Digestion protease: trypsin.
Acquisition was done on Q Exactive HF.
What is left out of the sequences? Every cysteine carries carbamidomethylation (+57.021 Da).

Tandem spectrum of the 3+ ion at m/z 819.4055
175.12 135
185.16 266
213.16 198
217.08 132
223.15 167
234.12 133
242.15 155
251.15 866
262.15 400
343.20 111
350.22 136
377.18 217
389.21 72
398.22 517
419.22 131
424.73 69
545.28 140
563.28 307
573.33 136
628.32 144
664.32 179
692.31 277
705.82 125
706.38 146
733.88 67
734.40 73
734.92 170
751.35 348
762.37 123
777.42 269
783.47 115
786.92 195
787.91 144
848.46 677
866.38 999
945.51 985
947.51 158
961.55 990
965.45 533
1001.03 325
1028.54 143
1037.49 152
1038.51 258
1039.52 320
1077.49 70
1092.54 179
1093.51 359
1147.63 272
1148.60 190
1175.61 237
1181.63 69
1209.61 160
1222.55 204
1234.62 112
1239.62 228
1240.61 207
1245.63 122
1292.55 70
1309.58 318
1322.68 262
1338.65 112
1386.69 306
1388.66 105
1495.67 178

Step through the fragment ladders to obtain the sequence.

For the precursor at m/z 819.4055 in charge state 3+, the neutral mass is 2455.195 Da.

y series, C-terminal end first, starting from the mass of water plus a proton (19.018):
y1 175.12: +156.10 = R
y2 262.15: +87.03 = S
y3 377.18: +115.03 = D
y5 563.28: +186.10 = a mass that would fit S + V
y6 664.32: +101.04 = T
y7 751.35: +87.03 = S
y8 866.38: +115.03 = D
y9 965.45: +99.07 = V
y10 1093.51: +128.06 = Q
y11 1222.55: +129.04 = E
y12 1309.58: +87.03 = S
y13 1495.67: +186.09 = W
The whole peptide (MH+) lies 960.53 above the last y ion, matching residues not identified by this step

Start at 1.007 (a proton) and follow the b series from the N-terminus:
b2 251.15: +250.14 = a mass that would fit H + L/I
b3 350.22: +99.07 = V
b? 706.38: +356.16 = residues not identified by this step
b? 777.42: +71.04 = A
b? 848.46: +71.04 = A
b? 961.55: +113.09 = L/I
b? 1147.63: +186.08 = W

Reading, N- to C-terminus: <250.14>V<356.16>AALWSEQVDST<186.10>DSR (unresolved stretches are given as masses). L is written for L/I.

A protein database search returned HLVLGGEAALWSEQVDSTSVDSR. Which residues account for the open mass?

HL accounts for the 250.14 gap (calc. 250.143).
LGGE accounts for the 356.16 gap (calc. 356.170).
SV accounts for the 186.10 gap (calc. 186.100).
Whole peptide: calculated 2455.198 Da, measured 2455.195.

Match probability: 99%
Interpreted peaks: 175.12 [y1], 185.16 [internal LV-CO], 213.16 [internal LV], 217.08 [internal SE], 223.15 [a2], 251.15 [b2], 262.15 [y2], 350.22 [b3], 377.18 [y3], 389.21 [b8(2+)], 424.73 [b9(2+)], 563.28 [y5], 664.32 [y6], 706.38 [b7], 751.35 [y7], 777.42 [b8], 786.92 [b15-H2O(2+)], 848.46 [b9], 866.38 [y8], 961.55 [b10], 965.45 [y9], 1093.51 [y10], 1147.63 [b11], 1222.55 [y11], 1292.55 [y12-NH3], 1309.58 [y12], 1495.67 [y13]